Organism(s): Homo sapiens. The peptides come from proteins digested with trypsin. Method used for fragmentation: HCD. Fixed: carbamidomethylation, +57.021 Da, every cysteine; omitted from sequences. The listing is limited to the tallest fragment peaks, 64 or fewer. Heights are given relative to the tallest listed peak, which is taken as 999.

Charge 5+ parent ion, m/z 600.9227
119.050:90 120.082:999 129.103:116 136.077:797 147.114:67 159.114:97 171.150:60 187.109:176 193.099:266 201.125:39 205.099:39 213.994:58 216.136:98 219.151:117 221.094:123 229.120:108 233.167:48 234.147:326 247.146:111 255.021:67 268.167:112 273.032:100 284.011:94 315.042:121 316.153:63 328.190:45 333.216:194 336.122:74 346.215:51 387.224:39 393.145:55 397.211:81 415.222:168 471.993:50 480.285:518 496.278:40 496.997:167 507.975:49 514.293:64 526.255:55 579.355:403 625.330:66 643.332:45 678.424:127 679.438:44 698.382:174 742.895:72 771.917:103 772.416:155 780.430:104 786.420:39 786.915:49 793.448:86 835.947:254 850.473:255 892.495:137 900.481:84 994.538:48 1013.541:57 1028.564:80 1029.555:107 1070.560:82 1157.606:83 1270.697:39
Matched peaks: 147.114 y1, 234.147 y2, 333.216 y3, 480.285 y4, 579.355 y5, 678.424 y6, 793.448 y7, 850.473 y8, 1013.541 y9, 1070.560 y10, 187.109 b2, 415.222 b4, 514.293 b5, 643.332 b6, 698.382 b12(2+), 771.917 b13(2+), 835.947 b14(2+), 892.495 b15(2+), 994.538 b17(2+), 129.103 y1-H2O, 216.136 y2-H2O, 268.167 b3-H2O, 397.211 b4-H2O, 496.278 b5-H2O, 625.330 b6-H2O, 159.114 a2, 387.224 a4, 193.099 int. GY-CO, 201.125 int. VE-CO, 205.099 int. FG, 219.151 int. VF-CO, 221.094 int. GY, 229.120 int. VE, 247.146 int. VF, 316.153 int. SVE, 328.190 int. VEV, 336.122 int. YGD, 346.215 int. VVF, 393.145 int. GYGD, 120.082 imm. F, 136.077 imm. Y, 772.416 b13(2+) iso1
Suggested sequence: VSVEVEKPREELFQLFGYGDVVFVSK
Assignment confidence: 0.99
Modifications: none | Molecular formula: C140H214N32O41 | Calculated mass: 2999.5644 Da | Mass error: +4.2 ppm | Share of listed intensity explained: 81% | Bonds covered: 18 of 25 | Neutral mass: 2999.577 Da | Order not shown by the fragments: V1-S2, V3-E4, K7-L12